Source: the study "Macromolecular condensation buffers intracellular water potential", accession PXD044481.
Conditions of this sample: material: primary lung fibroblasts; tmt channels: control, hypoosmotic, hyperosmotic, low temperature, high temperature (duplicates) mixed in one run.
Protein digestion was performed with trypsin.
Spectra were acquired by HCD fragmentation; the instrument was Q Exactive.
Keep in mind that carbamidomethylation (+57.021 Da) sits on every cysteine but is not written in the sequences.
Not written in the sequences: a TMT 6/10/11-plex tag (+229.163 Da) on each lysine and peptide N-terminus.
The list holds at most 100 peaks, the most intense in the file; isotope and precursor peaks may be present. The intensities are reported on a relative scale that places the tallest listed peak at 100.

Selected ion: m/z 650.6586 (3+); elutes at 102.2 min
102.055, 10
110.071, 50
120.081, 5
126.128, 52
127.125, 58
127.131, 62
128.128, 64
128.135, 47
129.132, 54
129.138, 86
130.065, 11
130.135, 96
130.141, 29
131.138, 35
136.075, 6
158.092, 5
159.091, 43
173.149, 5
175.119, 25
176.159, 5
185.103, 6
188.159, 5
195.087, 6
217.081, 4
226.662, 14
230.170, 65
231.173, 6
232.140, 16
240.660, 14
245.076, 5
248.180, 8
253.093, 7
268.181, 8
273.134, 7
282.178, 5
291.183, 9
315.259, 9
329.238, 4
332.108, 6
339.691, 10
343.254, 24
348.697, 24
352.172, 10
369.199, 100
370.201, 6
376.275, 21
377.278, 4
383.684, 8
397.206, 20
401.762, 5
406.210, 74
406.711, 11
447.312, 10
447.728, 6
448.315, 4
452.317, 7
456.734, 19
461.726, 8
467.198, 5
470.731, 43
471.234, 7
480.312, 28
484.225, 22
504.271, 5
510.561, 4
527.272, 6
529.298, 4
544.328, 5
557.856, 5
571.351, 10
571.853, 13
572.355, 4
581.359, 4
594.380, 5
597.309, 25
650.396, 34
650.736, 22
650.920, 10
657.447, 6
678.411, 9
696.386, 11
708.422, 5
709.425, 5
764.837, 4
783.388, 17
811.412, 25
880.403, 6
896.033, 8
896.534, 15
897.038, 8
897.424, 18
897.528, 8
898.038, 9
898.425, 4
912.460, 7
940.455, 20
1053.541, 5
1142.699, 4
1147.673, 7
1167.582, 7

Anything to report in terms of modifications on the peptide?
No, none.

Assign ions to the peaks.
{"175.12": "y1", "232.14": "y2", "369.20": "y3", "185.10": "y3 2+", "484.23": "y4", "597.31": "y5", "783.39": "y6", "897.42": "y7", "343.25": "b1", "480.31": "b2", "240.66": "b2 2+", "581.36": "b3", "291.18": "b3 2+", "696.39": "b4", "348.70": "b4 2+", "811.41": "b5", "406.21": "b5 2+", "940.46": "b6", "470.73": "b6 2+", "1053.54": "b7", "527.27": "b7 2+", "1167.58": "b8", "158.09": "y1-NH3", "352.17": "y3-NH3", "467.20": "y4-NH3", "383.68": "y6-NH3 2+", "880.40": "y7-NH3", "282.18": "b3-H2O 2+", "339.69": "b4-H2O 2+", "397.21": "b5-H2O 2+", "461.73": "b6-H2O 2+", "315.26": "a1", "452.32": "a2", "912.46": "a6", "195.09": "internal HG", "217.08": "internal TD", "245.08": "internal DE", "253.09": "internal DH", "332.11": "internal TDD", "102.06": "imm. E", "110.07": "imm. H", "159.09": "imm. W", "230.17": "intact tag", "126.13": "tag reporter", "127.13": "tag reporter", "127.13": "tag reporter", "128.13": "tag reporter", "128.14": "tag reporter", "129.13": "tag reporter", "129.14": "tag reporter", "130.14": "tag reporter", "130.14": "tag reporter", "131.14": "tag reporter", "231.17": "intact tag iso1", "370.20": "y3 iso1", "406.71": "b5 2+ iso1", "471.23": "b6 2+ iso1", "898.43": "y7 iso1"}

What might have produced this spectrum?
LHTDDELNWLDHGR
Estimated probability: 0.99